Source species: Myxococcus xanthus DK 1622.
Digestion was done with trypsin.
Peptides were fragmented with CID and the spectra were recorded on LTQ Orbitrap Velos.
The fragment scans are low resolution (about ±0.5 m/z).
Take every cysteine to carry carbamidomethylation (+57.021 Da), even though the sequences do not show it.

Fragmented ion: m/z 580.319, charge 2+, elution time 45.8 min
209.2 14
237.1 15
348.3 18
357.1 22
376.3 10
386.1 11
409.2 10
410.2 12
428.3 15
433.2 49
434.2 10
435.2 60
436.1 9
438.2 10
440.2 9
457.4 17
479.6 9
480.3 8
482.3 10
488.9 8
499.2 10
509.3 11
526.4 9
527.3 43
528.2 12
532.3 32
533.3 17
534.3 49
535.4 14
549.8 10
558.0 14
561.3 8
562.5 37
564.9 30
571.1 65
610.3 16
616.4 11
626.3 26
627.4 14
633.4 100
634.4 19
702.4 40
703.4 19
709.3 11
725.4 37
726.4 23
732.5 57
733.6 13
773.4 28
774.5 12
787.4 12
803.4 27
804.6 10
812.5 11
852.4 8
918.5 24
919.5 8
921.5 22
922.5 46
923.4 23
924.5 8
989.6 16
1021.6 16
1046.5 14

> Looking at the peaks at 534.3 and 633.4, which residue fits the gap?
Taking the difference yields 99.1, in agreement with valine (V), residue mass 99.1.

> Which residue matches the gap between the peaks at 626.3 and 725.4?
gap=99.1; residue=valine (V); residue mass=99.1

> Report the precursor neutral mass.
With 1.00728 as the proton mass, (m/z − 1.00728) × 2 = 1158.623 Da.

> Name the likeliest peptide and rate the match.
LGADAVVVSSNK [99%]

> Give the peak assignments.
348.3: y3+ +SNK
435.2: y4+ +S
534.3: y5+ +V
633.4: y6+ +V
732.5: y7+ +V
803.4: y8+ +A
918.5: y9+ +D
989.6: y10+ +A
1046.5: y11+ +G
357.1: b4+
428.3: b5+ +A
527.3: b6+ +V
626.3: b7+ +V
725.4: b8+ +V
812.5: b9+ +S
616.4: y6-NH3+
410.2: b5-H2O+
509.3: b6-H2O+
571.1: prec-H2O++
436.1: y4+ 13C
528.2: b6+ 13C
535.4: y5+ 13C
627.4: b7+ 13C
634.4: y6+ 13C
733.6: y7+ 13C
804.6: y8+ 13C
919.5: y9+ 13C

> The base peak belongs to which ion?
m/z 633.4 corresponds to y6+, i.e. the last 6 residues (VVSSNK), charge 1+.

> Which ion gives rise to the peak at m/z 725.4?
m/z 725.4 is b8+: the first 8 residues (LGADAVVV), charge 1+.